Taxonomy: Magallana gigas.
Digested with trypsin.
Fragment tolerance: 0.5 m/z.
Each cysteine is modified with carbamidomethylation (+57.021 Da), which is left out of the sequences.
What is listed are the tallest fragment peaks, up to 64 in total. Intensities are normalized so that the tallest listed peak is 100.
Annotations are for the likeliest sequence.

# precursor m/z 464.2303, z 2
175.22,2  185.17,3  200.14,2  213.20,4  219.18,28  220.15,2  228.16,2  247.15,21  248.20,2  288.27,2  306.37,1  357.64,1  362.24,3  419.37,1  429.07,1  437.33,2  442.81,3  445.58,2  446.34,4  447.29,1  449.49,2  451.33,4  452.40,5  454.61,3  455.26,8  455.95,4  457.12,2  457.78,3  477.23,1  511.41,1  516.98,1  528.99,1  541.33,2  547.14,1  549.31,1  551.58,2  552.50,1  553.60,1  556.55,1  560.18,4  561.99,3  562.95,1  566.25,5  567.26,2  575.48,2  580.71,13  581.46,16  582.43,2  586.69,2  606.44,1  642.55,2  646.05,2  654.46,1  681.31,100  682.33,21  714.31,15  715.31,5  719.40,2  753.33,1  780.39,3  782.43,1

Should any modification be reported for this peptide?
No, nothing to report.

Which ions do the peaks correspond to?
y3 +YIR at 451.33, y4 +D at 566.25, y5 +D at 681.31, y6 +V at 780.39, b2 +FV at 247.15, b3 +D at 362.24, a2 at 219.18, precursor-H2O^2+ at 455.26, y4 M+1 at 567.26, y5 M+1 at 682.33

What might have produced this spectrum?
FVDDYIR - 99%

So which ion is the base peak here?
At m/z 681.31: y5, corresponding to the last 5 residues (DDYIR), charge 1+.

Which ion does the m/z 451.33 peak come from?
The peak at m/z 451.33 is assigned to y3, which represents the last 3 residues (YIR), charge 1+.